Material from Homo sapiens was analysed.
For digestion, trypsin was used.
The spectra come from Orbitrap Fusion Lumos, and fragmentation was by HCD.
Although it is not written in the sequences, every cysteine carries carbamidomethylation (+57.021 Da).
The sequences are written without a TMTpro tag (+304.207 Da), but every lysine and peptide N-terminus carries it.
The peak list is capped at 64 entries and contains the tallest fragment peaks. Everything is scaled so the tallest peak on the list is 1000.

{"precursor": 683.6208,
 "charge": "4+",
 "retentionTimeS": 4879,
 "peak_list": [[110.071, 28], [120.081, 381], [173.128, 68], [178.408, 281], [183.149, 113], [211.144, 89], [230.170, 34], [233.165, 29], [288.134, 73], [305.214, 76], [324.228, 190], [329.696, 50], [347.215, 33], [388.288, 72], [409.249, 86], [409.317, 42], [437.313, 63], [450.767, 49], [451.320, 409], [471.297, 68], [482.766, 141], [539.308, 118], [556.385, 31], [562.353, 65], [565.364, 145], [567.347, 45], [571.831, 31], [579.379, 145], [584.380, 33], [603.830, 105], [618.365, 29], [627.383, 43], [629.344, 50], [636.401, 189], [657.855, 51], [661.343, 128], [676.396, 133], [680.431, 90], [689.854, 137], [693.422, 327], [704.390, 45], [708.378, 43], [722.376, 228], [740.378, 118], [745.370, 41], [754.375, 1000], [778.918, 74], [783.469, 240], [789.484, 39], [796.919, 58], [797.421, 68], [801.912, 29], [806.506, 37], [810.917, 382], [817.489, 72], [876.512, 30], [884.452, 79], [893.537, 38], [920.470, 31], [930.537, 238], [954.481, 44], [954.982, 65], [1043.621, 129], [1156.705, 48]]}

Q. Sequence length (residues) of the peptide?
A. Residues: 18.

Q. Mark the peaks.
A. 754.375 b10^2, 451.320 y1, 810.917 b11^2, 120.081 imm(F), 693.422 y3, 722.376 y16^3, 579.379 y2, 482.766 b5^2, 689.854 b9^2, 676.396 y3-NH3, 661.343 b8^2, 539.308 b6^2, 603.830 b7^2, 680.431 b3, 409.249 b4^2, 884.452 b12^2, 305.214 whole tag, 817.489 b4, 954.982 b14-H2O^2 iso1, 562.353 y2-NH3, 567.347 b2, 954.481 b14-H2O^2, 745.370 b10-H2O^2, 789.484 y4-NH3, 893.537 y5, 806.506 y4, 347.215 y3^2, 876.512 y5-NH3, 801.912 b11-H2O^2, 110.071 imm(H)

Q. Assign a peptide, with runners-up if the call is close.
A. YVLHM[Oxidation]IEDGEIFASINQK, probability 0.99

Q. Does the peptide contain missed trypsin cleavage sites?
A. Missed cleavages: none.

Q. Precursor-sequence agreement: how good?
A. m/z calculated: 683.6210. Resulting error: -0.3 ppm.

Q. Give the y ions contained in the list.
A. y1, y2, y3, y4, y5 and y16.